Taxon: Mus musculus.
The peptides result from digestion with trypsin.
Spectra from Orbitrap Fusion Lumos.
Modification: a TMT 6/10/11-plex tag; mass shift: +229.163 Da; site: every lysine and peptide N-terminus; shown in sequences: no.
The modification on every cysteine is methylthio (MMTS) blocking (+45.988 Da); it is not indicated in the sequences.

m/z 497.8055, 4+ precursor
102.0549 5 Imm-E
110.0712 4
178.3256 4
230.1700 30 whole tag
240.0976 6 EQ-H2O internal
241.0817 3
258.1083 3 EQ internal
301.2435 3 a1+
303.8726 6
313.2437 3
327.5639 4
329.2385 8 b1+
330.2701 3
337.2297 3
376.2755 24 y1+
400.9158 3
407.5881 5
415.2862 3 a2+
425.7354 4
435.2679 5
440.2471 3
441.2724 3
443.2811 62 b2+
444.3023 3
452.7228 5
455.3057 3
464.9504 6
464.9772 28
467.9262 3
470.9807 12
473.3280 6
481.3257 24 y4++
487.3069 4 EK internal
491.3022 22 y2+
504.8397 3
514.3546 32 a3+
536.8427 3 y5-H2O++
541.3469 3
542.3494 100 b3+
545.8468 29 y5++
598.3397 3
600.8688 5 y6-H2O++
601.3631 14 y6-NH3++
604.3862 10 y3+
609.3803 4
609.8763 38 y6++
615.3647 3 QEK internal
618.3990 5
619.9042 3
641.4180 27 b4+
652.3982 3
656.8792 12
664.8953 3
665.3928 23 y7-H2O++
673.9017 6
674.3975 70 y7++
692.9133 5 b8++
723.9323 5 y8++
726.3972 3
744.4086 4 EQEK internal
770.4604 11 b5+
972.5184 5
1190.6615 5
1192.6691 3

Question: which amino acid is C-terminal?
K (lysine).

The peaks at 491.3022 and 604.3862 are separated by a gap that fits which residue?
The match is leucine or isoleucine (L/I): gap 113.0840, residue mass 113.0841.

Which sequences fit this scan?
VNVVEQEKIDK
Estimated confidence: 99%

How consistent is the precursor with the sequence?
From the calculated m/z, 497.8053, an error of +0.3 ppm follows.

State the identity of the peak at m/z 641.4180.
Peak m/z 641.4180 -> b4+: the first 4 residues (VNVV), charge 1+.

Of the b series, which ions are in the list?
b1, b2, b3, b4, b5 and b8.

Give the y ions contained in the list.
y1, y2, y3, y4, y5, y6, y7 and y8.